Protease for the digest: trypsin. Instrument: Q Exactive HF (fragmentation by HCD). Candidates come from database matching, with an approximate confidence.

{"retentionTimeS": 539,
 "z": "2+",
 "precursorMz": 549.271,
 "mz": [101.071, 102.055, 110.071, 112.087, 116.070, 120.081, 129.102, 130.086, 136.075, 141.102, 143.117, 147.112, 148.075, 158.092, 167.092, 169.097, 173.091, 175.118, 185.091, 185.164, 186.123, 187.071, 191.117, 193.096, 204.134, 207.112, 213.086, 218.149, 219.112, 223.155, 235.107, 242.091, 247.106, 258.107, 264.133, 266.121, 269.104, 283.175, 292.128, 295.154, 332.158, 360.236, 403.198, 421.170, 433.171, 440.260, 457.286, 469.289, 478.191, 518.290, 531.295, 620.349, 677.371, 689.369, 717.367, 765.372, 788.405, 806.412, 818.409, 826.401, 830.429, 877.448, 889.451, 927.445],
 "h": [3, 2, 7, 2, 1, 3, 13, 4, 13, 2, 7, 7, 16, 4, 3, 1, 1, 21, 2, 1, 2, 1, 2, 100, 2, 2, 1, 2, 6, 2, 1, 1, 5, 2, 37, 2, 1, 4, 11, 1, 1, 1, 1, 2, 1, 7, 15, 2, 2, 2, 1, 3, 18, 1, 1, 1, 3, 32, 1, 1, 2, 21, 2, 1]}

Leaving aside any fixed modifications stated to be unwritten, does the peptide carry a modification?
Yes, carbamidomethylation on the N-terminus.

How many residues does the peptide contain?
Peptide length = 9 residues.

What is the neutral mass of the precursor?
Mass (neutral) 1096.527 Da, computed as (m/z − 1.00728) × 2.

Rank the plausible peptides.
[Carbamidomethyl]-YAEGYPGKR - 85%

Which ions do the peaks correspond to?
175.12	y1
360.24	y3
457.29	y4
620.35	y5
677.37	y6
806.41	y7
877.45	y8
292.13	b2
421.17	b3
478.19	b4
158.09	y1-NH3
440.26	y4-NH3
788.41	y7-H2O
193.10	a1
264.13	a2
186.12	int GK
187.07	int EG
258.11	int AEG
283.18	int PGK
102.06	immonium E
112.09	immonium R-NH3
136.08	immonium Y

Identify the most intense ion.
m/z 193.096 is identified as a1, representing the first residue (Y), charge 1+, minus CO.

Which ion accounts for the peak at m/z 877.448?
m/z 877.448: y8, the last 8 residues (AEGYPGKR), charge 1+.

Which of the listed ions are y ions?
y1, y3, y4, y5, y6, y7 and y8.

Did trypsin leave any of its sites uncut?
1, namely after K8.